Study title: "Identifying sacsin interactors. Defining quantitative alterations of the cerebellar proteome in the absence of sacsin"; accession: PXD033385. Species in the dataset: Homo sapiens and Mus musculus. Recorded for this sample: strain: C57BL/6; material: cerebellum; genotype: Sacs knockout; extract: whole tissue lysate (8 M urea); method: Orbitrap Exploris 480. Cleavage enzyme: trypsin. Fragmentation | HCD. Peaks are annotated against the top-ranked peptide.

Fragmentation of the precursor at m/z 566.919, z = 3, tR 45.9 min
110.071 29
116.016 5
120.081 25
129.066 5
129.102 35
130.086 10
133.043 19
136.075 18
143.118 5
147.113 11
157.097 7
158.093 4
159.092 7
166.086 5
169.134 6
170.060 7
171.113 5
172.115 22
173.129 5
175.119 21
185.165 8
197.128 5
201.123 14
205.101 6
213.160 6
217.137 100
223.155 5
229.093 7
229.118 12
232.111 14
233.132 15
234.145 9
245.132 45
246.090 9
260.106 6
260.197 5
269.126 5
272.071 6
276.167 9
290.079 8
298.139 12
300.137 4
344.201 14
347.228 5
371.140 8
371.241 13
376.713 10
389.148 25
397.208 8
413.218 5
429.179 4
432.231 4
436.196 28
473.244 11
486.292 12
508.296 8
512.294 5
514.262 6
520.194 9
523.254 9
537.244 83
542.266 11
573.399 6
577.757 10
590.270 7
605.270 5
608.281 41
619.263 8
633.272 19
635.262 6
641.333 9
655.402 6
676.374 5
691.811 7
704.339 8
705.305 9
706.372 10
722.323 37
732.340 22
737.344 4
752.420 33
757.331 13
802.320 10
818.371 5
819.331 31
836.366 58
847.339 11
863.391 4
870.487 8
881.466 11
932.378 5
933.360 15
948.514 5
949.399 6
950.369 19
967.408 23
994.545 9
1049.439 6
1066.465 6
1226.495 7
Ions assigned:
175.119 → y(1)
276.167 → y(2)
436.196 → y(3)
537.244 → y(4)
269.126 → y(4) 2+
608.281 → y(5)
722.323 → y(6)
836.366 → y(7)
967.408 → y(8)
1066.465 → y(9)
1226.495 → y(10)
245.132 → b(2)
344.201 → b(3)
473.244 → b(4)
633.272 → b(5)
732.340 → b(6)
158.093 → y(1)-NH3
590.270 → y(5)-H2O
705.305 → y(6)-NH3
949.399 → y(8)-H2O
1049.439 → y(9)-NH3
217.137 → a(2)
185.165 → IV-CO internal
201.123 → VE-CO internal
213.160 → IV internal
229.093 → NN internal
229.118 → VE internal
232.111 → C(cam)V-CO internal
246.090 → MN internal
260.106 → C(cam)V internal
272.071 → EC(cam)-H2O internal
290.079 → EC(cam) internal
371.140 → VEC(cam)-H2O internal
389.148 → VEC(cam) internal
133.043 → immonium C(cam)
Possible identities:
* MIVEC(cam)VMNNATC(cam)TR [99%]
Mods: carbamidomethylation on C5 and carbamidomethylation on C12; Calculated monoisotopic mass: 1697.7358 Da; Explained intensity: 52%; Backbone bonds with an ion: 12 of 13; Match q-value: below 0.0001; Organism: Mus musculus; Observed mass: 1697.735 Da; Order taken from the database: M1-I2
Another precursor seems to contribute: KTYAEILEPFHPVR (3+, m/z 567.31): y(3) 371.241, y(4) 508.296, b(6) 706.372, y(6) 752.420, y(7) 881.466, y(8) 994.545